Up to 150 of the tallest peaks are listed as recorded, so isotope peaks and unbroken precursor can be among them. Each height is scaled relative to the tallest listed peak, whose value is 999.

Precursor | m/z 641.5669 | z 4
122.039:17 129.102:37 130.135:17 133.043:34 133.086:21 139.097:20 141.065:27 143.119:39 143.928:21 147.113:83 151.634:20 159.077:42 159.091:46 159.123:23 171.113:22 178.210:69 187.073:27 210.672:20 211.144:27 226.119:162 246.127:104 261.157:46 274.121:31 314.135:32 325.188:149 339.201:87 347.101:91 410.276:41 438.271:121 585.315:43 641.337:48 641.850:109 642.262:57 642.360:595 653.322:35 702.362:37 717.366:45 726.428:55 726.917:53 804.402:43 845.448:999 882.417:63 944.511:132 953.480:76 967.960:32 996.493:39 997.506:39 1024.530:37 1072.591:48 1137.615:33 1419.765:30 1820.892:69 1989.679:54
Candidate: GEC(cam)LLGLGDMVLHNHISPEMVNK - 0.90
Modifications: carbamidomethylation on C3
Chemical formula: C109H179N31O34S3
Precursor error: -0.3 ppm
Share of listed intensity explained: 14%
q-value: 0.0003
Source protein: Pseudouridine-metabolizing bifunctional protein C1861.05 (LOC113493529, A0A7E5VGC5)
Peak annotations:
129.102 → y1-H2O
133.043 → Imm-C(cam)
147.113 → y1
159.077 → a2
187.073 → b2
261.157 → y2
347.101 → b3
653.322 → y11²⁺
717.366 → y6
804.402 → y7
882.417 → y15²⁺
1820.892 → y16

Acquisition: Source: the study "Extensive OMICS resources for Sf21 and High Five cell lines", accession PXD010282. The study's record names Spodoptera frugiperda and Trichoplusia ni. Digestion: trypsin. Peaks come from MaxQuant's processed lists, in which most multiply charged fragments are given as 1+.